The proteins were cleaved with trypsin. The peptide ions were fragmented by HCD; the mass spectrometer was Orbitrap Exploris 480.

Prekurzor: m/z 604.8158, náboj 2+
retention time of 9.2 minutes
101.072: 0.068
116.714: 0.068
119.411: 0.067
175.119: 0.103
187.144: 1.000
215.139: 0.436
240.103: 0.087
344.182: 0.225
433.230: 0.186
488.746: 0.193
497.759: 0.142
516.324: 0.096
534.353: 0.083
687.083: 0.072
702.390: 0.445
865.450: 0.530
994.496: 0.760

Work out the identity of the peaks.
175.119 y1, 516.324 y4, 702.390 y6, 865.450 y7, 433.230 y7^2, 994.496 y8, 215.139 b2, 344.182 b3, 488.746 y8-H2O^2, 187.144 a2

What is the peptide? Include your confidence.
TLEYGEVNKR
Conf.: 0.99
Other candidates: none

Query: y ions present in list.
y1, y4, y6, y7 and y8.

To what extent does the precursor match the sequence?
Expected m/z 604.8171; deviation -2.2 ppm.

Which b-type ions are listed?
b2 and b3.

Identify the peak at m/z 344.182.
It is b3 at m/z 344.182: the first 3 residues (TLE), charge 1+.